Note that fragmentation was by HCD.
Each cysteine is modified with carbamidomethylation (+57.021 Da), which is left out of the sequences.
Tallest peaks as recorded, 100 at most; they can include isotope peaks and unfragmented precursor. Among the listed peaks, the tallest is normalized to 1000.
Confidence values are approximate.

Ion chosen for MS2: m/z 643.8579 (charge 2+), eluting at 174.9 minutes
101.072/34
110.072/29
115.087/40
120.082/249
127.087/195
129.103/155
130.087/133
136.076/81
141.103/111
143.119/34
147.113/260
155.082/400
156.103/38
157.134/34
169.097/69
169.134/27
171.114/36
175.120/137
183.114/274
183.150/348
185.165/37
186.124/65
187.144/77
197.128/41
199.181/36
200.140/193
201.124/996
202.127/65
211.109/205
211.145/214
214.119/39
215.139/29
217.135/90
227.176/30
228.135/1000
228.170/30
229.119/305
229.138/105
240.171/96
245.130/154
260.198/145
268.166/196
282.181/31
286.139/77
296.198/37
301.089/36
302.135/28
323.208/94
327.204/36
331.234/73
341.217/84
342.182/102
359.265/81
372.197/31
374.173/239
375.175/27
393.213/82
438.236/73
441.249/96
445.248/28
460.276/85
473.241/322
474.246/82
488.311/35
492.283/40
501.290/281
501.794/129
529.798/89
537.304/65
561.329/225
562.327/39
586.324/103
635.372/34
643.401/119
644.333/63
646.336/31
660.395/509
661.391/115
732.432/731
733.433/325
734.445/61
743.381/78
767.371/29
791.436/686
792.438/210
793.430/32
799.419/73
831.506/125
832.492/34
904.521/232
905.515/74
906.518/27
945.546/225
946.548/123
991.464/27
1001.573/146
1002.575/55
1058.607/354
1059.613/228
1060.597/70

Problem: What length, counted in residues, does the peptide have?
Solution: It contains 12 residues.

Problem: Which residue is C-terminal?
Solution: K, that is, lysine.

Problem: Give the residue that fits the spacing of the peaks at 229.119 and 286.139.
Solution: Observed difference: 57.020. Matching residue: glycine (G). Residue mass: 57.021.

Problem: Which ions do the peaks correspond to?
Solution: 147.11 (y1 +K), 260.20 (y2 +L), 331.23 (y3 +A), 460.28 (y4 +E), 561.33 (y5 +T), 660.40 (y6 +V), 791.44 (y7 +M), 904.52 (y8 +L), 1001.57 (y9 +P), 501.29 (y9++), 1058.61 (y10 +G), 529.80 (y10++), 229.12 (b2 +DL), 286.14 (b3 +G), 129.10 (y1-H2O), 130.09 (y1-NH3), 492.28 (y9-H2O++), 211.11 (b2-H2O), 201.12 (a2), 268.17 (int. LGP), 302.14 (int. TEA), 445.25 (int. LMVT), 202.13 (a2 iso1), 501.79 (y9++ iso1), 792.44 (y7 iso1), 1002.58 (y9 iso1), 1059.61 (y10 iso1)

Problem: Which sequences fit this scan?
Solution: {"DLGPLMVTEALK": 0.99}
Probably mixed in: INLNVPFEVIK, charge 2, m/z 643.38; its peaks: 228.14 (b2), 341.22 (b3), 359.27 (y3), 488.31 (y4), 732.43 (y6), 945.55 (y8)